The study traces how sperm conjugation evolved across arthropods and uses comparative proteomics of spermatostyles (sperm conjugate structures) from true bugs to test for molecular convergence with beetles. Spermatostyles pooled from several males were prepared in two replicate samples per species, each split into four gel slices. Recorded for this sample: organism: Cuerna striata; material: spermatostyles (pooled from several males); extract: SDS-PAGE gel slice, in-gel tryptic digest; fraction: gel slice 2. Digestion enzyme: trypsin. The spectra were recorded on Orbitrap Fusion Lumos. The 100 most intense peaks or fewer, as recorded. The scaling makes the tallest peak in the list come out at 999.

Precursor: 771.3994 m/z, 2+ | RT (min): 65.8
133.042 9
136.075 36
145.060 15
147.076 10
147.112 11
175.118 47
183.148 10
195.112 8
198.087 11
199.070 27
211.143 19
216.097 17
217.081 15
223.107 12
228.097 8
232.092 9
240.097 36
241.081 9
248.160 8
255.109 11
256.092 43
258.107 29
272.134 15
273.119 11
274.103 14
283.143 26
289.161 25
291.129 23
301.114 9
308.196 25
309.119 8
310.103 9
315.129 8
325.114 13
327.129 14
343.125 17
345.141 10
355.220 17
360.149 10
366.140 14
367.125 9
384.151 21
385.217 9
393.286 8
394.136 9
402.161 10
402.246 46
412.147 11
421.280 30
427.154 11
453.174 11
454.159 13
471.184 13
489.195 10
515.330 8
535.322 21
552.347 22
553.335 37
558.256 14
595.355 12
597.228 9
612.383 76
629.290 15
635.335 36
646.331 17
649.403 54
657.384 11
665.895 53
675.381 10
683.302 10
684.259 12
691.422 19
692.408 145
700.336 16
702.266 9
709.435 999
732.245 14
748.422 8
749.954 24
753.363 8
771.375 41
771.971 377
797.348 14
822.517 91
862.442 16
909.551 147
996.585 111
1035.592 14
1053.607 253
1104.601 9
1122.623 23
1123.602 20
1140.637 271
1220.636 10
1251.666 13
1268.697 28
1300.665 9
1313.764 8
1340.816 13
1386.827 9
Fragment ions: 175.118 (y1 +R); 289.161 (y2 +N); 402.246 (y3 +L); 515.330 (y4 +I); 612.383 (y5 +P); 709.435 (y6 +P); 822.517 (y7 +I); 909.551 (y8 +S); 996.585 (y9 +S); 1053.607 (y10 +G); 1140.637 (y11 +S); 1268.697 (y12 +Q); 145.060 (b2 +GS); 274.103 (b3 +E); 402.161 (b4 +Q); 489.195 (b5 +S); 272.134 (y2-NH3); 385.217 (y3-NH3); 595.355 (y5-NH3); 692.408 (y6-NH3); 1035.592 (y10-H2O); 1122.623 (y11-H2O); 1123.602 (y11-NH3); 1251.666 (y12-NH3); 256.092 (b3-H2O); 384.151 (b4-H2O); 471.184 (b5-H2O); 702.266 (b8-H2O); 183.148 (int. IP-CO); 195.112 (int. PP); 198.087 (int. QS-H2O); 199.070 (int. SE-H2O); 211.143 (int. IP); 216.097 (int. QS); 217.081 (int. SE); 232.092 (int. SGS); 240.097 (int. EQ-H2O); 255.109 (int. QSG-H2O); 258.107 (int. EQ); 273.119 (int. QSG); 308.196 (int. IPP); 327.129 (int. SEQ-H2O); 345.141 (int. SEQ); 360.149 (int. QSGS); 421.280 (int. IPPI); 535.322 (int. PPILN)
Assignment: GSEQSGSSIPPILNR
Posterior probability: 0.99
Alternatives: none
Modifications: none
Formula: C64H108N20O24
Mass error: -0.2 ppm
Share of listed intensity explained: 70%
Protein: V-type proton ATPase subunit a (g.13598, A0A1B6GVP0)
Protein positions: 90-104